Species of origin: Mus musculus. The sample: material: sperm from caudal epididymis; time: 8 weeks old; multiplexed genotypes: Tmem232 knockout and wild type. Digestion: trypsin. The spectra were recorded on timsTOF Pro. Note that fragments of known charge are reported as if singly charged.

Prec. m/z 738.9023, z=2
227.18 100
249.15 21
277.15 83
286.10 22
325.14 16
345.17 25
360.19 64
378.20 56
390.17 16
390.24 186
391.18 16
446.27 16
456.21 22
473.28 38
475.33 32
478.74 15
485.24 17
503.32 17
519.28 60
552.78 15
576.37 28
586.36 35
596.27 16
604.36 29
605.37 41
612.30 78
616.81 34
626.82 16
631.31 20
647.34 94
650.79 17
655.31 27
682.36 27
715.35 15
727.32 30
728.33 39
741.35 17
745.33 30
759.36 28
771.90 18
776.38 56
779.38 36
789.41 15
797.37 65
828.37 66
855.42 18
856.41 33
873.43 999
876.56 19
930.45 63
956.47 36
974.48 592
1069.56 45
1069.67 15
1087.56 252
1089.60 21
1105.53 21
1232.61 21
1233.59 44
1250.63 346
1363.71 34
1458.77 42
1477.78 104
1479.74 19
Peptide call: ILYLTPEQEKDK - 99%
Mods: none
Theoretical neutral mass: 1475.7872 Da
Error: +2.0 ppm
Explained intensity: 78%
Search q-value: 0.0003
From protein: Eukaryotic peptide chain release factor subunit 1 (Etf1, Q8BWY3)
Organism: Mus musculus
Fragment ions: {"519.28": "y4", "647.34": "y5", "776.38": "y6", "873.43": "y7", "974.48": "y8", "1250.63": "y10", "1363.71": "y11", "682.36": "y11^2+", "227.18": "b2", "390.24": "b3", "503.32": "b4", "604.36": "b5", "1087.56": "b9", "759.36": "y6-17", "855.42": "y7-18", "856.41": "y7-17", "956.47": "y8-18", "478.74": "y8-18^2+", "1232.61": "y10-18", "1233.59": "y10-17", "616.81": "y10-18^2+", "586.36": "b5-18", "1069.56": "b9-18", "475.33": "a4", "576.37": "a5", "277.15": "internal LY", "360.19": "internal YLT-18", "378.20": "internal YLT", "456.21": "internal TPEQ", "612.30": "internal PEQEK"}